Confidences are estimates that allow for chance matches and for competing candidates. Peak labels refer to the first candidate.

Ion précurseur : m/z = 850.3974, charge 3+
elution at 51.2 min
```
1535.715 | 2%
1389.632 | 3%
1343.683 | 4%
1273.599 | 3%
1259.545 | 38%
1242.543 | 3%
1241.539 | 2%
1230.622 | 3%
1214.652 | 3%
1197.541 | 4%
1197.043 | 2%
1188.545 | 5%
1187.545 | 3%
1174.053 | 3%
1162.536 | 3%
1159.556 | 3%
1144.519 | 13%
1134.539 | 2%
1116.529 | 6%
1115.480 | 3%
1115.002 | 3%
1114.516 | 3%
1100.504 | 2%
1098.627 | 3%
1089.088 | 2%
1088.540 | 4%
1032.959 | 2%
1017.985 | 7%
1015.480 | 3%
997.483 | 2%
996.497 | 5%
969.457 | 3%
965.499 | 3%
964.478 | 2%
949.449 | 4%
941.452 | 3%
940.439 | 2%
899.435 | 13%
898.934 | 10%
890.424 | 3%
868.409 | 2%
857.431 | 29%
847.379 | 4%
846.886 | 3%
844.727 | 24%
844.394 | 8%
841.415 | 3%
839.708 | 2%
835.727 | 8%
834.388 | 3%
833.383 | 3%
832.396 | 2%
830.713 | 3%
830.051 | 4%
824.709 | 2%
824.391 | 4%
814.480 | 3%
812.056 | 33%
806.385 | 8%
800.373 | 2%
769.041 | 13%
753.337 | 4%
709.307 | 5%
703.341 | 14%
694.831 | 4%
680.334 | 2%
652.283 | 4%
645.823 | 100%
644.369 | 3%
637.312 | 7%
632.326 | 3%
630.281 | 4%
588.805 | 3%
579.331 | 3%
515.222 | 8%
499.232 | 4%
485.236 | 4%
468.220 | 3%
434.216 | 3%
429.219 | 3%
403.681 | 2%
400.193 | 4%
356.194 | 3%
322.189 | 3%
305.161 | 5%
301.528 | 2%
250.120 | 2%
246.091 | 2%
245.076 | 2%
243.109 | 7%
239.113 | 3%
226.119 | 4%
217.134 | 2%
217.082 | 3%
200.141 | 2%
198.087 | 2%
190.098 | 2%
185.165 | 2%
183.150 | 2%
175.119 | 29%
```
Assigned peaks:
* 175.119 = y(1)
* 217.082 = a(2)
* 226.119 = PQ internal
* 239.113 = HT internal
* 245.076 = b(2)
* 305.161 = y(2)-NH3
* 322.189 = y(2)
* 400.193 = EGGR internal
* 429.219 = y(6)++
* 434.216 = NYR internal
* 468.220 = y(3)-NH3
* 499.232 = b(9)++
* 515.222 = b(5)
* 588.805 = y(8)++
* 630.281 = b(11)++
* 632.326 = y(4)
* 637.312 = y(9)-NH3++
* 645.823 = y(9)++
* 652.283 = b(6)
* 694.831 = y(10)-NH3++
* 703.341 = y(10)++
* 753.337 = b(7)
* 769.041 = y(18)+++
* 812.056 = y(19)+++
* 844.394 = precursor-H2O+++
* 844.727 = precursor-NH3+++
* 846.886 = b(14)++
* 857.431 = y(6)
* 890.424 = y(13)-NH3++
* 898.934 = y(13)++
* 899.435 = y(13)++ iso1
* 940.439 = y(14)-H2O++
* 949.449 = y(14)++
* 996.497 = y(7)-NH3
* 1017.985 = y(15)++
* 1032.959 = b(17)++
* 1114.516 = b(18)++
* 1116.529 = a(10)
* 1144.519 = b(10)
* 1159.556 = y(8)-NH3
* 1241.539 = b(11)-H2O
* 1259.545 = b(11)
* 1273.599 = y(9)-NH3
* 1535.715 = y(11)-NH3
Top candidate: DEGGRHTPFFN(+0.98)NYRPQFYFR
Certainty: confident
Calculated mass: 2548.1672 Da; Share of listed intensity explained: 71%; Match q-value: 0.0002; Protein: Elongation factor Tu (tuf, A0ABY6ICY7); Location: 318-337; Protein's organism: Streptomyces peucetius

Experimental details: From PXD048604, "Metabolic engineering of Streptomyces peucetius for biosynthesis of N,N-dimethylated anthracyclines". The sample is from Streptomyces peucetius subsp. caesius. Digestion was done with trypsin. Which instrument and fragmentation? Q Exactive HF and HCD.